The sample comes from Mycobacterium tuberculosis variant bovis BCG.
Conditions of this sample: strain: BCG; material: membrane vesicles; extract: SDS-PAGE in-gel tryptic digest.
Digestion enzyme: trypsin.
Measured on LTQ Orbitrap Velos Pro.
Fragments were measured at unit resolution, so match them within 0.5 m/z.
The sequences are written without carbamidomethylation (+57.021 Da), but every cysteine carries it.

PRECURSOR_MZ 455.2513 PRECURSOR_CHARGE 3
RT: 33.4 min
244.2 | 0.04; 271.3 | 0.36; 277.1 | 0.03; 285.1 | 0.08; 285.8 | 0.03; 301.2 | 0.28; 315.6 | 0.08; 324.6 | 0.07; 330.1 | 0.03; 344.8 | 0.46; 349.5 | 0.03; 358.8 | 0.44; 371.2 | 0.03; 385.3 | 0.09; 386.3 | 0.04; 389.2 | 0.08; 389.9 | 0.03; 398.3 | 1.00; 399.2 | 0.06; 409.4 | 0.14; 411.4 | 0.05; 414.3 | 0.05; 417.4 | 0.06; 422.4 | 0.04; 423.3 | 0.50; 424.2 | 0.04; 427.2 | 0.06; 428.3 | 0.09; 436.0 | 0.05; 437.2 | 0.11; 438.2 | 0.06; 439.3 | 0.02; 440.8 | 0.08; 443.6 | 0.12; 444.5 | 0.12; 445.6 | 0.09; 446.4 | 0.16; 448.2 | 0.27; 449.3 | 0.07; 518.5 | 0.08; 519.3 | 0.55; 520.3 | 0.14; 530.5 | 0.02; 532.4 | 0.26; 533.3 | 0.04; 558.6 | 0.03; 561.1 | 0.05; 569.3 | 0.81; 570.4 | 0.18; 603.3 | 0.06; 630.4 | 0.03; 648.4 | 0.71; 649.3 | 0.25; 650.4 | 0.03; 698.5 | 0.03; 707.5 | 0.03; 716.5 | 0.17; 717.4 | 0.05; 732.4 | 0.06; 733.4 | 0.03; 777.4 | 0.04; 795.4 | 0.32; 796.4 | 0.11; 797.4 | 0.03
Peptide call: LRDALFEAFGPK
ID confidence: 0.99
Modified residues: none | Formula: C64H98N16O17 | Precursor error: +1.8 ppm | Bonds covered: 7 of 11 | Source protein: Protein translocase subunit SecF (secF, P9WGN9) | Residues: 152-163 | Neutral mass: 1362.732 Da | Order not fixed by the main ion series: L1-D3, A4-L5, P11-K12
Peak identities: 244.2 -> y_2, 301.2 -> y_3, 315.6 -> y_6-H2O++, 324.6 -> y_6++, 358.8 -> b_6++, 385.3 -> b_3, 398.3 -> y_7++, 423.3 -> b_7++, 448.2 -> y_4, 449.3 -> y_4 isotope, 519.3 -> y_5, 520.3 -> y_5 isotope, 532.4 -> b_9++, 569.3 -> b_5, 570.4 -> b_5 isotope, 648.4 -> y_6, 649.3 -> y_6 isotope, 716.5 -> b_6, 717.4 -> b_6 isotope, 795.4 -> y_7, 796.4 -> y_7 isotope